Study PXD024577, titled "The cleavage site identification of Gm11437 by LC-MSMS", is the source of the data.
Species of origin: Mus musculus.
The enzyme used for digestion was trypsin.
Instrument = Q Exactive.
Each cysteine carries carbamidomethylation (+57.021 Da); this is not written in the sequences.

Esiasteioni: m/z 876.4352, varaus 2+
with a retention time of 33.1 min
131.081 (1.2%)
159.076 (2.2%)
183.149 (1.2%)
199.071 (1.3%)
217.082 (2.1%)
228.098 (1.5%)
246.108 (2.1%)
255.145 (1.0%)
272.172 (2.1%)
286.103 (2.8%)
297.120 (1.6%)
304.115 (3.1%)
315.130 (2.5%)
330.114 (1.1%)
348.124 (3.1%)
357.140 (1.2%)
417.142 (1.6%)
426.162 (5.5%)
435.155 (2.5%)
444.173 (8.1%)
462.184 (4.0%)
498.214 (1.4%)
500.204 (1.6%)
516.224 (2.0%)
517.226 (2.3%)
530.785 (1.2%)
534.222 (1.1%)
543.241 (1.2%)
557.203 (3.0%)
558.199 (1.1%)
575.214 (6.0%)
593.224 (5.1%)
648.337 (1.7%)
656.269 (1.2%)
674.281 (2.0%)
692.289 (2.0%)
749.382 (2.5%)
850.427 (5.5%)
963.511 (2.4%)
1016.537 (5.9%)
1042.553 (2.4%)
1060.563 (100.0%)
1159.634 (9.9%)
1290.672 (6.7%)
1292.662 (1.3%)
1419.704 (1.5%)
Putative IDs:
- SASSEMVPITTSSTTPR: firm
Mass error: +8.6 ppm; Explained intensity: 85%; Bonds covered: 11 of 16; Species: Mus musculus; Order not shown by the fragments: S1-A2, S12-T15, P16-R17
Explained peaks: 131.081 is a2, 159.076 is b2, 199.071 is internal-SE-H2O, 217.082 is internal-SE, 228.098 is b3-H2O, 246.108 is b3, 255.145 is y2-NH3, 272.172 is y2, 286.103 is internal-SSE-H2O, 304.115 is internal-SSE, 315.130 is b4-H2O, 330.114 is internal-SEM-H2O, 348.124 is internal-SEM, 435.155 is internal-SSEM, 444.173 is b5-H2O, 462.184 is b5, 530.785 is y10++, 575.214 is b6-H2O, 593.224 is b6, 648.337 is y6, 674.281 is b7-H2O, 692.289 is b7, 749.382 is y7, 850.427 is y8, 963.511 is y9, 1042.553 is y10-H2O, 1060.563 is y10, 1159.634 is y11, 1290.672 is y12, 1419.704 is y13